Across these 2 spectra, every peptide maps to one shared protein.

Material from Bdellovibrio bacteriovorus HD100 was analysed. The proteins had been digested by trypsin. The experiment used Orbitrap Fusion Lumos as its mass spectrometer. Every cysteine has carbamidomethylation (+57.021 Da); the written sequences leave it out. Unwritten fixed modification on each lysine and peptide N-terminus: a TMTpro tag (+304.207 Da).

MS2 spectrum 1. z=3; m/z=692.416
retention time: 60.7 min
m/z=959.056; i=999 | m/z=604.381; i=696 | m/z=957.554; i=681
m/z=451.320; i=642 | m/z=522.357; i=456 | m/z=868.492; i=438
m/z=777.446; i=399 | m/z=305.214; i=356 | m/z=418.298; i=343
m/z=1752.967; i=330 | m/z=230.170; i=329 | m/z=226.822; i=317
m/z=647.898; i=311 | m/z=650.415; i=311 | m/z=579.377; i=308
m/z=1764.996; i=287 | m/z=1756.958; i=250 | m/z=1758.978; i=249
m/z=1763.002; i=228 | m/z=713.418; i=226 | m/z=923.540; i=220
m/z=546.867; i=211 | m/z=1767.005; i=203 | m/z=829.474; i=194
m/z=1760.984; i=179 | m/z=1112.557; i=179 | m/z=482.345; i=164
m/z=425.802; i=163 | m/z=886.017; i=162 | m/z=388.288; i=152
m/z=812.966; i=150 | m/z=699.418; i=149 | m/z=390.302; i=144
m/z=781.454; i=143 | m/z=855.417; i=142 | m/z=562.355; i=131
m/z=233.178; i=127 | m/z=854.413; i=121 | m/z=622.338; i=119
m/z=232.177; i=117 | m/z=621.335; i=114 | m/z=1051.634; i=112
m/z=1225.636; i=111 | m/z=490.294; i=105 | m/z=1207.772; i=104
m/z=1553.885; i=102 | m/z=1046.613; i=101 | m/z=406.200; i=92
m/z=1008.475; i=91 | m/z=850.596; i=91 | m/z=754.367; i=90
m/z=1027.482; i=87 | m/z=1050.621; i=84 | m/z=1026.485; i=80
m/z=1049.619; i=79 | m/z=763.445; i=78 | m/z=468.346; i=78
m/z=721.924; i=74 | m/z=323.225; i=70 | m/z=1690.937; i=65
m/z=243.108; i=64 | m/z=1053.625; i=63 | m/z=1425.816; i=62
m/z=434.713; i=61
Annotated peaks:
604.381 → b5^2
451.320 → y1
522.357 → y2
868.492 → y5
777.446 → b8^2
305.214 → intact tag
418.298 → b1
647.898 → b6^2
650.415 → y3
713.418 → b7^2
546.867 → b4^2
829.474 → y9^2
1112.557 → y7
482.345 → b3^2
425.802 → b2^2
812.966 → b9^2
390.302 → a1
781.454 → y4
1225.636 → y8
1553.885 → b8
850.596 → b2
763.445 → y4-H2O
1425.816 → b7
Proposed sequence: IKIEDSMQAK
Probability: 99%

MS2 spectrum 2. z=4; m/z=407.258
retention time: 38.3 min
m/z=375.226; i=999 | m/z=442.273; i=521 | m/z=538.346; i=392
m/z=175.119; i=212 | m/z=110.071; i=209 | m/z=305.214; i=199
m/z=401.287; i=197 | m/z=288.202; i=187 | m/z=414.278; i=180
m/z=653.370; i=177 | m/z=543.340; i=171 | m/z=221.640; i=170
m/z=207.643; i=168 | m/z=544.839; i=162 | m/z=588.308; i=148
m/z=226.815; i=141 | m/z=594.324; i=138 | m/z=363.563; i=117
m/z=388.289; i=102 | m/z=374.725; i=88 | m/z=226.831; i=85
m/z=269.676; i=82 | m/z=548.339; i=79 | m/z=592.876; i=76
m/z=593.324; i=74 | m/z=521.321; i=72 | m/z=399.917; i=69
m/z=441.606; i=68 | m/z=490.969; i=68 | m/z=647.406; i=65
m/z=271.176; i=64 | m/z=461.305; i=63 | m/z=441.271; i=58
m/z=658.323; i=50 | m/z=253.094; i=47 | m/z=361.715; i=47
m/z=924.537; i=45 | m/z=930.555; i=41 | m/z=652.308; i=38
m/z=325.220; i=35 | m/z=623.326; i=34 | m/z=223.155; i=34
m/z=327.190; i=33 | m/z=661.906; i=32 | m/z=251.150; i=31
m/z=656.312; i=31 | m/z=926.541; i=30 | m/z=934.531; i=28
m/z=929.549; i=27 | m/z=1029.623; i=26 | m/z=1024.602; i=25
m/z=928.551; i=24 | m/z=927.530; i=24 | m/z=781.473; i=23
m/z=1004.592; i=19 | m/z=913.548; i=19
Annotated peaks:
442.273 → b1
538.346 → y4
175.119 → y1
110.071 → imm(H)
305.214 → intact tag
401.287 → y3
288.202 → y2
414.278 → a1
653.370 → y5
543.340 → y6^2
221.640 → b1^2
544.839 → b4^2
363.563 → b4^3
269.676 → y4^2
548.339 → int. KD
592.876 → y7^2
521.321 → y4-NH3
647.406 → int. VKD
271.176 → b2^2
253.094 → int. DH
325.220 → b3^3
223.155 → int. HI-CO
327.190 → y5^2
251.150 → int. HI
Proposed sequence: HVKDHILR
Probability: 99%

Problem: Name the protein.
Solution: Ribonuclease R (vacB, Q6MQN7).

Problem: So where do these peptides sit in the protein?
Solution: IKIEDSMQAK (102-111), HVKDHILR (323-330).

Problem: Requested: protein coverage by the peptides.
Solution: 2% of the protein: 18 of 858 residues.